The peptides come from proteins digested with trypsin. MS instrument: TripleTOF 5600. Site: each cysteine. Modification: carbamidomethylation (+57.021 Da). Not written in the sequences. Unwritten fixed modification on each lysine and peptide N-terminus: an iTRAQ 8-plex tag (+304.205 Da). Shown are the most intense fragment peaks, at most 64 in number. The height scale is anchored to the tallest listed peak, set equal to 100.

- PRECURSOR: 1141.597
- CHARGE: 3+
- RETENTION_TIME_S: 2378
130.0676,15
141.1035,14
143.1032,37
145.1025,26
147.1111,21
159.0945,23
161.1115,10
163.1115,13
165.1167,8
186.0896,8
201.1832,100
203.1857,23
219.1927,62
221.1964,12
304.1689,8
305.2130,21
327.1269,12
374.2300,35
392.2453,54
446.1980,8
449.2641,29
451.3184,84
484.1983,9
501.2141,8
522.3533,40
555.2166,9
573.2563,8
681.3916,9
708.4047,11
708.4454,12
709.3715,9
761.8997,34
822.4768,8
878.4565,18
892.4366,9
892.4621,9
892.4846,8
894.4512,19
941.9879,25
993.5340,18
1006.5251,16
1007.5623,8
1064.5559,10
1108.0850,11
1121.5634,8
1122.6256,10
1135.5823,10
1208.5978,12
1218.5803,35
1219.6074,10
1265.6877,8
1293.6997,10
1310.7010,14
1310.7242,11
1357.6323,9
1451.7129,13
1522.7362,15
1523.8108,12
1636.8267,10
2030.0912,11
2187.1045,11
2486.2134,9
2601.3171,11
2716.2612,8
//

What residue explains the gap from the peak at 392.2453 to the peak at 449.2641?
Gap 57.0188: glycine (G), residue mass 57.0215.

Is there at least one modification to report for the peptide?
None.

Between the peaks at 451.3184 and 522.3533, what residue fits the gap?
The gap comes to 71.0349. The residue that fits is alanine (A), residue mass 71.0371.

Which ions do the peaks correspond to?
  451.3184 y1
  522.3533 y2
  708.4454 y3
  822.4768 y4
  993.5340 y6
  1208.5978 y19^2+
  392.2453 b1
  449.2641 b2
  709.3715 b4
  894.4512 b6
  1007.5623 b7
  1310.7242 b9
  761.8997 b11^2+
  1636.8267 b12
  892.4621 b13^2+
  941.9879 b14^2+
  1108.0850 b17^2+
  2601.3171 b22
  1293.6997 b9-NH3
  1006.5251 b15-H2O^2+
  1135.5823 prec-H2O^3+
  327.1269 int. PDN
  159.0945 imm(W)
  305.2130 whole tag

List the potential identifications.
SGPYGQIFRPDNFVFGQSGAGNNWAK, 0.99

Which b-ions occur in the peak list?
b1, b2, b4, b6, b7, b9, b11, b12, b13, b14, b17 and b22.